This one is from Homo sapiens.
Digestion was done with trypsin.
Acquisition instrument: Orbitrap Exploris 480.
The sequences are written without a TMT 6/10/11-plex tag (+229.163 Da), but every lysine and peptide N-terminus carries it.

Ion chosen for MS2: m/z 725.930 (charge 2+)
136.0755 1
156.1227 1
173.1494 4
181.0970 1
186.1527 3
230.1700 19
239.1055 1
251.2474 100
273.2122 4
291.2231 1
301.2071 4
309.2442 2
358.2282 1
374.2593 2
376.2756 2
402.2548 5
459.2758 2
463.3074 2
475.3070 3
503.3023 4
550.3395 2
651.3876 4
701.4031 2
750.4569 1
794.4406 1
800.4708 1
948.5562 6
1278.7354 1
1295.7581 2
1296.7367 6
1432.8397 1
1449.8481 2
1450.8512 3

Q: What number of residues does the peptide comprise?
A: Residues: 10.

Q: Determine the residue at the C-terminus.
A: Lysine, symbol K.

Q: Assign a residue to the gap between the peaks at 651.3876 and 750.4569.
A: Gap: 99.0693 | Match: valine (V) | Residue mass: 99.0684

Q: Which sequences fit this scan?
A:
  ATTPTVTSSK | almost certain, 99%

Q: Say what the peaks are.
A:
230.1700 cleaved tag
273.2122 a1
301.2071 b1
374.2593 a2
376.2756 y1
402.2548 b2
463.3074 y2
475.3070 a3
503.3023 b3
550.3395 y3
651.3876 y4
701.4031 b5
750.4569 y5
800.4708 b6
948.5562 y7
1450.8512 parent

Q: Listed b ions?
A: b1, b2, b3, b5 and b6.

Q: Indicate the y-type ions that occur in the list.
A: y1, y2, y3, y4, y5 and y7.

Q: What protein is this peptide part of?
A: Mucin-5B (MUC5B, Q9HC84), residues 1943 to 1952.